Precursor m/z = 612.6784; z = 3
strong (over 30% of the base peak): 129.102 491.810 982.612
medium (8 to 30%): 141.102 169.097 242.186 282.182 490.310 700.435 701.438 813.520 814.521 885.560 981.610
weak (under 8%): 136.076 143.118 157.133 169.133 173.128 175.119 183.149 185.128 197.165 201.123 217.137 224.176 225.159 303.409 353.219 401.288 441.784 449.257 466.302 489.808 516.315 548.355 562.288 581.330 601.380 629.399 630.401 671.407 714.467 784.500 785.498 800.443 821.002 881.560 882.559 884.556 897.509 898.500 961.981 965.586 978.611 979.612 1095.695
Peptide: AIEEIAGVGVPELINSPK (toss-up, 60%); else none of these (toss-up, 40%)
Neutral mass: 1835.013 Da
Peak identities: 671.41 = y6, 800.44 = y7, 897.51 = y8, 449.26 = y8^2, 185.13 = b2, 129.10 = y1-18, 157.13 = a2

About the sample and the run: Sample from Homo sapiens. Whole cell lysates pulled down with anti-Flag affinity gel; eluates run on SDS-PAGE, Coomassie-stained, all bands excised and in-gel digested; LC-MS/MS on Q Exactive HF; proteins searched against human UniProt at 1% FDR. Enzyme used for proteolysis: trypsin. Acquired on Q Exactive HF with HCD.